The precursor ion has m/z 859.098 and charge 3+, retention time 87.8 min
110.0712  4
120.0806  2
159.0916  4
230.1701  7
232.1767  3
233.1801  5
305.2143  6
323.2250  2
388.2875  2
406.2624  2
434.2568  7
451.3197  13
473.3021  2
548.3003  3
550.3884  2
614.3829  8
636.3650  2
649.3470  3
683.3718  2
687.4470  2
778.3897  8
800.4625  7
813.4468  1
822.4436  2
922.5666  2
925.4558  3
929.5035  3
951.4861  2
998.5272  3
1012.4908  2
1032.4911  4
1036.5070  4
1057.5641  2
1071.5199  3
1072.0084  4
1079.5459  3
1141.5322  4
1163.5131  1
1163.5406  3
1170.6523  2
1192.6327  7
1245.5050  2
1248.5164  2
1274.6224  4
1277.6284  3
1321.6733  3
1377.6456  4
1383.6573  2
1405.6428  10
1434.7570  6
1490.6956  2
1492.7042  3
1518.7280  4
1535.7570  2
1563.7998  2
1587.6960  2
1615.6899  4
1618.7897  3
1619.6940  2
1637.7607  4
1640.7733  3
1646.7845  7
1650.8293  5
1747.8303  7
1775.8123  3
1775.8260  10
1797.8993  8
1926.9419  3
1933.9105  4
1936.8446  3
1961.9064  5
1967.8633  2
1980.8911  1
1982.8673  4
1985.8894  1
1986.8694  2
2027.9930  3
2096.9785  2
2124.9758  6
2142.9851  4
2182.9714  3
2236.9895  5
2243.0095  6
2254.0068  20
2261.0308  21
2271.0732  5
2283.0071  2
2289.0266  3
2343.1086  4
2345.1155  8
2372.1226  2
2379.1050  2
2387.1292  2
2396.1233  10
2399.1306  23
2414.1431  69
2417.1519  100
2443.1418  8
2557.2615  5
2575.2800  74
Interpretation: [+304.2071]-ENTEFSELELQEWYK[+304.2071] with a sodium ion in place of a proton (+21.982 Da); the site is not settled, probability 90%
Interpreted peaks:
120.0806,Imm-F
159.0916,Imm-W
305.2143,cleaved tag
406.2624,a1
434.2568,b1
451.3197,y1
548.3003,b2
614.3829,y2
649.3470,b3
778.3897,b4
800.4625,y3
925.4558,b5
929.5035,y4
1012.4908,b6
1057.5641,y5
1071.5199,y14(2+)
1141.5322,b7
1170.6523,y6
1321.6733,y7
1377.6456,a9
1405.6428,b9
1434.7570,y8
1518.7280,b10
1563.7998,y9
1618.7897,a11
1646.7845,b11
1650.8293,y10
1747.8303,a12
1775.8260,b12
1797.8993,y11
1926.9419,y12
1933.9105,a13
1961.9064,b13
2027.9930,y13
2096.9785,a14
2124.9758,b14
2575.2800,prec

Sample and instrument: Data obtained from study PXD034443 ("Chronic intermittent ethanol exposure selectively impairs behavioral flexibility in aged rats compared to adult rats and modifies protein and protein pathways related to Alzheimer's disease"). The sample was sourced from Rattus norvegicus. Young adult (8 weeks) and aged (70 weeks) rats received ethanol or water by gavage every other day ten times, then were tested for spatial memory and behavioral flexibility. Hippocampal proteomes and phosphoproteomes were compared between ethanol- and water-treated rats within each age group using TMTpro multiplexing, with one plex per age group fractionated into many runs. Sample conditions: material: hippocampus; time: aged (70 weeks old at start); tmt mix: ethanol gavage and water gavage rats; fraction: 16. Proteins were cut into peptides with trypsin. The mass spectrometer was Q Exactive HF.